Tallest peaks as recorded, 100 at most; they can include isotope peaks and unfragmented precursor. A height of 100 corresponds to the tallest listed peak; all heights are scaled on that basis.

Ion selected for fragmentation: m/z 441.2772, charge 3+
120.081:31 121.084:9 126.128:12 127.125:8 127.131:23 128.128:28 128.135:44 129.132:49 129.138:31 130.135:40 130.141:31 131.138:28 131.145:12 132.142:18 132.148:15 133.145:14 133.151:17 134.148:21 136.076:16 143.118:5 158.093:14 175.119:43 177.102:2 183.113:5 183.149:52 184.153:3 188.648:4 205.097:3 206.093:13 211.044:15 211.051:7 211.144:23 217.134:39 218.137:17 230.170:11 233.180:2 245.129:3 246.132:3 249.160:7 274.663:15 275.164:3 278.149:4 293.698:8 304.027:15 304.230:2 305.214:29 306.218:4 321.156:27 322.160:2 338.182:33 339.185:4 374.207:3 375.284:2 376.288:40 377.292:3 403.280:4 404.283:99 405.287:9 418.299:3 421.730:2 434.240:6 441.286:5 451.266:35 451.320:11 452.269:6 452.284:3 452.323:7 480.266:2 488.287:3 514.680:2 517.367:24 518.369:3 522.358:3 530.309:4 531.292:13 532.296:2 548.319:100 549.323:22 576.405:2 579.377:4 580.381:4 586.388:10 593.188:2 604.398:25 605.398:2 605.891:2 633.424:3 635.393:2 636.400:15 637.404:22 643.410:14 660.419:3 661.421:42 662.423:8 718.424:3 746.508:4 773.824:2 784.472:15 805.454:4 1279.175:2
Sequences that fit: {"[TMTpro]-VISGIPIYR": 0.99}
Modified residues: a TMTpro tag on the N-terminus
Chemical formula: C56[13C]7H105N13[15N]2O15
Matched intensity: 77%
Source protein: 2-oxoisovalerate dehydrogenase subunit alpha, mitochondrial (Bckdha, P11960)
Position in protein: 68-76
Organism: Rattus norvegicus
Specificity: one end was not made by the enzyme
Peak labels: 175.119 -> y1+ | 338.182 -> y2+ | 451.266 -> y3+ | 548.319 -> y4+ | 274.663 -> y4++ | 718.424 -> y6+ | 805.454 -> y7+ | 404.283 -> b1+ | 517.367 -> b2+ | 604.398 -> b3+ | 661.421 -> b4+ | 158.093 -> y1-NH3+ | 321.156 -> y2-NH3+ | 434.240 -> y3-NH3+ | 530.309 -> y4-H2O+ | 531.292 -> y4-NH3+ | 586.388 -> b3-H2O+ | 643.410 -> b4-H2O+ | 376.288 -> a1+ | 576.405 -> a3+ | 633.424 -> a4+ | 183.149 -> internal IP-CO | 211.144 -> internal IP | 374.207 -> internal PIY | 136.076 -> immonium Y | 305.214 -> tag ion | 126.128 -> reporter | 127.125 -> reporter | 127.131 -> reporter | 128.128 -> reporter | 128.135 -> reporter | 129.132 -> reporter | 129.138 -> reporter | 130.135 -> reporter | 130.141 -> reporter | 131.138 -> reporter | 131.145 -> reporter | 132.142 -> reporter | 132.148 -> reporter | 133.145 -> reporter | 133.151 -> reporter | 134.148 -> reporter | 184.153 -> internal IP-CO M+1 | 275.164 -> y4++ M+1 | 306.218 -> tag ion M+1 | 322.160 -> y2-NH3+ M+1 | 339.185 -> y2+ M+1 | 377.292 -> a1+ M+1 | 405.287 -> b1+ M+1 | 452.269 -> y3+ M+1 | 518.369 -> b2+ M+1 | 532.296 -> y4-NH3+ M+1 | 549.323 -> y4+ M+1 | 605.398 -> b3+ M+1 | 662.423 -> b4+ M+1

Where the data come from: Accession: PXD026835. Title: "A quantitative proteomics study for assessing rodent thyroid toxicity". Taxonomy: Rattus norvegicus. The sample: strain: Wistar (RjHan:WI), male; material: liver; fraction: 1. Proteins were subjected to digestion with trypsin. Mass spectrometer: Q Exactive HF. Fragmentation method: HCD.